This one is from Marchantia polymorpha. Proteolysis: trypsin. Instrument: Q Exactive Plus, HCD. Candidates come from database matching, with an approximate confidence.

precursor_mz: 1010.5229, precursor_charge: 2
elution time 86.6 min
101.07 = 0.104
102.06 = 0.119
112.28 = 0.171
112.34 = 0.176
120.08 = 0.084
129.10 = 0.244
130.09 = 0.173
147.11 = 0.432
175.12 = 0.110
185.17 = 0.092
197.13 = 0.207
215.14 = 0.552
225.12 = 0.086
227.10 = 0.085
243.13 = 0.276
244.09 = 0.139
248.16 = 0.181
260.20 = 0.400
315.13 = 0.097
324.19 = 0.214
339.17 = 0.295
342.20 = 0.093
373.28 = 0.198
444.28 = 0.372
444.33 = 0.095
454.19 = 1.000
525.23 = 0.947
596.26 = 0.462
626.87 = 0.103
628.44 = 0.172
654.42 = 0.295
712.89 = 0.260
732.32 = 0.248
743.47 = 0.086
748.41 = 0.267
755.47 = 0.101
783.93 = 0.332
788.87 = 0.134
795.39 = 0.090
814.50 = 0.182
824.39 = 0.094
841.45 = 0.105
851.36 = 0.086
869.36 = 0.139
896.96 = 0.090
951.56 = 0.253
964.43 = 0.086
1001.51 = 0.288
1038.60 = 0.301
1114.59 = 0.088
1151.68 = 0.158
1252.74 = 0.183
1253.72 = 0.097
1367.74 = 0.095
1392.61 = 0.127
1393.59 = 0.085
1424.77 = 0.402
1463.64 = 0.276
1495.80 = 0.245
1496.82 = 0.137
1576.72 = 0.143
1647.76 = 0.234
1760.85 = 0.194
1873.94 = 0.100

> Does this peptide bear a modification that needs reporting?
Yes, the peptide carries cyclisation to pyroglutamate on the N-terminus.

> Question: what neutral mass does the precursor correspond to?
Applying (m/z − 1.00728) × 2 yields 2019.031 Da.

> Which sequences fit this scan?
[Gln->pyro-Glu]-QVQDAAGDTLSHADALALIK
ID confidence: 99%
Competing matches: none close

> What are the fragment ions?
147.11  y1
260.20  y2
373.28  y3
628.44  y6
743.47  y7
814.50  y8
951.56  y9
1038.60  y10
1151.68  y11
1252.74  y12
626.87  y12^2
1367.74  y13
1424.77  y14
712.89  y14^2
1495.80  y15
748.41  y15^2
783.93  y16^2
841.45  y17^2
339.17  b3
454.19  b4
525.23  b5
596.26  b6
869.36  b9
1392.61  b14
1463.64  b15
732.32  b15^2
1576.72  b16
788.87  b16^2
1647.76  b17
824.39  b17^2
1760.85  b18
1873.94  b19
129.10  y1-18
130.09  y1-17
896.96  y18-17^2
851.36  b9-18
964.43  b10-18
1001.51  precursor-18^2
197.13  int. TL-18
215.14  int. TL
244.09  int. QD
315.13  int. QDA
101.07  imm. Q

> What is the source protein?
Uncharacterized protein (AXG93_399s1250, A0A176WL04), residues 2124 to 2143.